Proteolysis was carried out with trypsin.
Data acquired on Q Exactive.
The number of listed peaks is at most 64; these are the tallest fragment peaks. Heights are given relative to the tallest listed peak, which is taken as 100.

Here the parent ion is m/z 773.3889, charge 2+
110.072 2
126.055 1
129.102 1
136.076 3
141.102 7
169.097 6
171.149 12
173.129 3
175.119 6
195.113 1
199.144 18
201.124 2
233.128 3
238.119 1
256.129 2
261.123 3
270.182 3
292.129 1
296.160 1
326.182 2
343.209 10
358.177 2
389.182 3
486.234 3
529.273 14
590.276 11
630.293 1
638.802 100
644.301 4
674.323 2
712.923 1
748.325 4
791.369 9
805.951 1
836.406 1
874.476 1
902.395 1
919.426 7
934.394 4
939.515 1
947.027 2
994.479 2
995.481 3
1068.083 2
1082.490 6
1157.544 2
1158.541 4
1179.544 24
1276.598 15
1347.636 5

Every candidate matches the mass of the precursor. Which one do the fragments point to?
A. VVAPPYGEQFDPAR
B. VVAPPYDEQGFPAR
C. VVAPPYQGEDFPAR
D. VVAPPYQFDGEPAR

VVAPPYQFDGEPAR (D).

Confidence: 99%
Fragment assignments: y1 175.119; y3 343.209; y5 529.273; y6 644.301; y7 791.369; y8 919.426; y9 1082.490; y10 1179.544; y10++ 590.276; y11 1276.598; y11++ 638.802; y12 1347.636; y12++ 674.323; b2 199.144; b3 270.182; y3-NH3 326.182; y8-NH3 902.395; y11-NH3++ 630.293; a2 171.149; int(AP-CO) 141.102; int(AP) 169.097; int(PP) 195.113; int(PY-CO) 233.128; int(PY) 261.123; int(YQ) 292.129; int(PPY) 358.177; int(PYQ) 389.182; int(PPYQ) 486.234; imm Y 136.076